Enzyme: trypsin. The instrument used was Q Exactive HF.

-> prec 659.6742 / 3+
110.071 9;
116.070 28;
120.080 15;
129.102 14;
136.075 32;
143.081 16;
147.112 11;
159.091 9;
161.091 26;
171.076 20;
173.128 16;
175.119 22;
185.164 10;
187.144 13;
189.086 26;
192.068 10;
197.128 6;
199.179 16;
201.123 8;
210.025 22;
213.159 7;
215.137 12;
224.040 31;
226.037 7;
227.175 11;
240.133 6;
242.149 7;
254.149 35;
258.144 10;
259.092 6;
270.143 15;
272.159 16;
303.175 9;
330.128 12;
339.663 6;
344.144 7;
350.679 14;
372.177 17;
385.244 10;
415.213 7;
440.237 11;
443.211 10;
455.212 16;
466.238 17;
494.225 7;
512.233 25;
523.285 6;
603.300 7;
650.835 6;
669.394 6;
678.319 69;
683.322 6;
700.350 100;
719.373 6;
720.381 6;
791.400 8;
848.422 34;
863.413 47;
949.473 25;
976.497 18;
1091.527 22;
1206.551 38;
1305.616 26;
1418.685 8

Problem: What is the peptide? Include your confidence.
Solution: STVGTLLVDDIYPYHQR, probability 0.99

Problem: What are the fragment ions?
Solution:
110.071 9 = H immonium;
116.070 28 = unknown;
120.080 15 = unknown;
129.102 14 = unknown;
136.075 32 = Y immonium;
143.081 16 = unknown;
147.112 11 = unknown;
159.091 9 = unknown;
161.091 26 = a2;
171.076 20 = b2-H2O;
173.128 16 = internal TV-CO;
175.119 22 = y1;
185.164 10 = internal LV-CO;
187.144 13 = internal TL-CO;
189.086 26 = b2;
192.068 10 = unknown;
197.128 6 = internal TL-H2O;
199.179 16 = internal LL-CO;
201.123 8 = internal TV;
210.025 22 = unknown;
213.159 7 = internal LV;
215.137 12 = internal TL;
224.040 31 = unknown;
226.037 7 = unknown;
227.175 11 = internal LL;
240.133 6 = internal TVG-H2O;
242.149 7 = unknown;
254.149 35 = internal GTL-H2O;
258.144 10 = internal TVG;
259.092 6 = unknown;
270.143 15 = b3-H2O;
272.159 16 = internal GTL;
303.175 9 = y2;
330.128 12 = internal VDD;
339.663 6 = unknown;
344.144 7 = internal DDI;
350.679 14 = y5^2+;
372.177 17 = unknown;
385.244 10 = internal GTLL;
415.213 7 = unknown;
440.237 11 = y3;
443.211 10 = internal LVDD;
455.212 16 = unknown;
466.238 17 = unknown;
494.225 7 = unknown;
512.233 25 = unknown;
523.285 6 = unknown;
603.300 7 = y4;
650.835 6 = unknown;
669.394 6 = unknown;
678.319 69 = unknown;
683.322 6 = y5-NH3;
700.350 100 = y5;
719.373 6 = unknown;
720.381 6 = unknown;
791.400 8 = unknown;
848.422 34 = unknown;
863.413 47 = y6;
949.473 25 = unknown;
976.497 18 = y7;
1091.527 22 = y8;
1206.551 38 = y9;
1305.616 26 = y10;
1418.685 8 = unknown

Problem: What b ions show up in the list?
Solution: b2.